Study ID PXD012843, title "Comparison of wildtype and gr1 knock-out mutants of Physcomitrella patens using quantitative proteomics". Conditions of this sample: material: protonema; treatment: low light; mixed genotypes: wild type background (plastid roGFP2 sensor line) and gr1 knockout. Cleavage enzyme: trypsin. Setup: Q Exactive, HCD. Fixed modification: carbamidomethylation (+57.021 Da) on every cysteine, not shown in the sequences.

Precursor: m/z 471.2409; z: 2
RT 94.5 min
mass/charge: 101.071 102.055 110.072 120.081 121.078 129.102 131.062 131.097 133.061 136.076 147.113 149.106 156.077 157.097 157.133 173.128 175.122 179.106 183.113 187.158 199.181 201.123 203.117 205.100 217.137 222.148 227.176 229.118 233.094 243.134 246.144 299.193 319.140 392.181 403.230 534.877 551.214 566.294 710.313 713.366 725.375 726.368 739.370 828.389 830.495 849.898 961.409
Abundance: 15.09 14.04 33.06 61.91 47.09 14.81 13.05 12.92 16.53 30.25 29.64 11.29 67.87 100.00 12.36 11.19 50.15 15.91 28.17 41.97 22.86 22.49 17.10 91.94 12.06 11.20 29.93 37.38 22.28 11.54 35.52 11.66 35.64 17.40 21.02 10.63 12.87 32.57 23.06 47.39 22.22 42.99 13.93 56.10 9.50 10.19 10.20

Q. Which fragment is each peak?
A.
147.113: y_1 +K
403.230: y_4 +NAA
566.294: y_5 +Y
713.366: y_6 +F
828.389: y_7 +D
229.118: b_2 +LD
129.102: y_1-18
201.123: a_2
120.081: imm(F)
136.076: imm(Y)

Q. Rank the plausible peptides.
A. LDFYNAAK (0.99)